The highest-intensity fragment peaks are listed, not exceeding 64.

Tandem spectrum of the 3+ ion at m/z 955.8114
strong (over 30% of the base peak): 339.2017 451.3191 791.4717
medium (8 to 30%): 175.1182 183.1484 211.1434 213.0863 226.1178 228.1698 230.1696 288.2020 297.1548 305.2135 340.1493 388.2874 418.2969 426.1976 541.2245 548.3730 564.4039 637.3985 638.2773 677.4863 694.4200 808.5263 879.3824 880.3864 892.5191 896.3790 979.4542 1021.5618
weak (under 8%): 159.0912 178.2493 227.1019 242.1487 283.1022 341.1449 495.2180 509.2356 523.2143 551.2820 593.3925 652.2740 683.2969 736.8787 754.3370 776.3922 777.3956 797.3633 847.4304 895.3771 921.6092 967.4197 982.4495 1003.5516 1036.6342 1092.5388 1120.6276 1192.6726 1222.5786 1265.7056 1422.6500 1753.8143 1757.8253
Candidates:
- (ac)-AEPLQPDPGAAEDAAAQAVETPGWK(tmtpro) (probable)
Chemical formula: C120[13C]7H194N30[15N]2O43; Calculated monoisotopic mass: 2864.4153 Da; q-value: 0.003
Annotation: y1 at 451.3191 | y2 at 637.3985 | y3 at 694.4200 | y4 at 791.4717 | y5 at 892.5191 | y6 at 1021.5618 | y7 at 1120.6276 | b3 at 340.1493 | y3-NH3++ at 339.2017 | y6-H2O at 1003.5516 | internal PL-CO at 183.1484 | internal PL at 211.1434 | internal PD at 213.0863 | internal QP at 226.1178 | internal EP at 227.1019 | internal LQ at 242.1487 | internal PGAA at 297.1548 | internal QPD at 341.1449 | internal PGAAE at 426.1976 | internal PDPGAA at 509.2356 | internal PGAAED at 541.2245 | internal PLQPD at 551.2820 | imm W at 159.0912 | intact tag at 305.2135

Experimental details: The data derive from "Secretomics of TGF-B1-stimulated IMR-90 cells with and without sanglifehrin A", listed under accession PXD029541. The sample material stems from Homo sapiens. Cleavage enzyme: trypsin.